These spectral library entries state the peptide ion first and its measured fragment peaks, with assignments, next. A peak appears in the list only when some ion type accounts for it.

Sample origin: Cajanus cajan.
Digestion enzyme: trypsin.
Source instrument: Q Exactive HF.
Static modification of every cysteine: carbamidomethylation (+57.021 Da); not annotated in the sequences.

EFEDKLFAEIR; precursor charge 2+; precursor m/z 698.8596
175.119 268 y1
201.087 68 internal AE
249.124 468 a2
259.108 89 b2-H2O
277.119 98 b2
288.203 700 y2
488.283 370 y4
635.351 999 y5
689.854 84 prec-H2O(2+)
744.359 71 b6-H2O
748.436 926 y6
876.531 369 y7
991.556 275 y8
1120.608 205 y9
Conf.: 0.99

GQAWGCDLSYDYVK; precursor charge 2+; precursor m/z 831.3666
130.086 56 y1-NH3
133.043 71 imm. C(cam)
136.076 158 imm. Y
147.113 67 y1
159.091 428 imm. W
169.061 374 b2-NH3
186.087 999 b2
230.129 78 internal AW-CO
240.098 58 b3-NH3
246.182 81 y2
257.124 479 b3
258.124 158 internal AW
333.086 185 internal GCD
366.130 141 internal SYD
409.244 191 y3
524.272 230 y4
687.336 179 y5
774.368 351 y6
887.450 153 y7
1002.477 187 y8
1162.508 193 y9
1219.529 741 y10
1405.607 180 y11
1476.639 152 y12
Conf.: 0.99

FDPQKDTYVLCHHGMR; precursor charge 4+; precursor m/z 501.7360
136.076 999 imm. Y
175.119 264 y1
235.108 453 a2
263.103 187 b2
363.181 405 y3
399.169 184 y6(2+)
455.710 252 y7(2+)
505.244 176 y8(2+)
581.283 167 y14(3+)
586.777 177 y9(2+)
637.297 505 y5
758.861 225 y12(2+)
797.329 496 y6
910.412 512 y7
Conf.: 0.99

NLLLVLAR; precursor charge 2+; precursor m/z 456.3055
175.119 354 y1
185.129 38 internal LA
185.165 56 internal LV-CO
199.180 115 internal LL-CO
200.139 901 a2
213.160 54 internal LV
227.175 152 internal LL
228.134 226 b2
229.130 58 y2-NH3
323.208 36 b3-H2O
326.244 143 internal LLV
341.218 175 b3
342.213 147 y3-NH3
359.240 63 y3
458.308 381 y4
571.393 805 y5
684.477 999 y6
Conf.: 0.99

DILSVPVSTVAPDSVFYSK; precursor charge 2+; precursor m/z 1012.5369
136.076 50 imm. Y
169.133 189 internal VP-CO
197.129 167 internal VP
201.123 810 a2
229.118 999 b2
234.145 49 y2
324.191 72 b3-H2O
342.203 241 b3
397.209 381 y3
411.224 862 b4-H2O
429.234 73 b4
510.290 80 b5-H2O
544.277 209 y4
730.379 205 y6
942.459 884 y8
1112.561 102 y10
1213.616 68 y11
1300.641 247 y12
1496.766 773 y14
Conf.: 0.99

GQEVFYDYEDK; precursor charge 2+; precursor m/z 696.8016
136.076 325 imm. Y
147.113 131 y1
169.061 645 b2-NH3
186.087 999 b2
244.129 131 y2-H2O
251.103 138 internal YD-CO
262.139 396 y2
279.097 192 internal YD
293.113 127 internal YE
298.103 315 b3-NH3
315.129 530 b3
373.171 277 y3-H2O
391.181 180 y3
408.140 196 internal DYE
426.166 360 internal FYD
554.245 564 y4
669.271 407 y5
832.335 540 y6
979.403 887 y7
1078.468 250 y8
1207.513 216 y9
Conf.: 0.99